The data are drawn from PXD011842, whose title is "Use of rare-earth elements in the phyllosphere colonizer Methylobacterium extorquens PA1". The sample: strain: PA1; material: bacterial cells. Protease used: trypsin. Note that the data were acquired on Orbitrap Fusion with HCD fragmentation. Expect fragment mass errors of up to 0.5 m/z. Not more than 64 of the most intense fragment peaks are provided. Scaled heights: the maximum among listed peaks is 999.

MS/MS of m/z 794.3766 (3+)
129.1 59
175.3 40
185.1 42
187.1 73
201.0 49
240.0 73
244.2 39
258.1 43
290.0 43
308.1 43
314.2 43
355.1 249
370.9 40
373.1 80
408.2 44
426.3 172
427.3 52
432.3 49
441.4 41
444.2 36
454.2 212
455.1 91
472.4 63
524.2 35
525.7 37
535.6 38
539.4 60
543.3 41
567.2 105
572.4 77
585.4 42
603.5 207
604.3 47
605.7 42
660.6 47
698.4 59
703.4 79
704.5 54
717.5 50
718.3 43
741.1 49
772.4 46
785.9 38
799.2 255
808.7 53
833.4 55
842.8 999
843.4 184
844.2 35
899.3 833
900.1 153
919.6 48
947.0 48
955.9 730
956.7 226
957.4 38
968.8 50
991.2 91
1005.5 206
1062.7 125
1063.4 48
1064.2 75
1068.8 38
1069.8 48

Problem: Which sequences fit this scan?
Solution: {"EGADVLISYLDEEEDAAETRR": "secure, 99%"}

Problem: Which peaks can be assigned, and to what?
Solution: 175.3 (y1), 432.3 (y3), 703.4 (y6), 603.5 (y10(2+)), 717.5 (y12(2+)), 799.2 (y13(2+)), 842.8 (y14(2+)), 899.3 (y15(2+)), 955.9 (y16(2+)), 1005.5 (y17(2+)), 1062.7 (y18(2+)), 187.1 (b2), 258.1 (b3), 373.1 (b4), 472.4 (b5), 585.4 (b6), 698.4 (b7), 314.2 (y2-NH3), 543.3 (y4-H2O), 355.1 (b4-H2O), 454.2 (b5-H2O)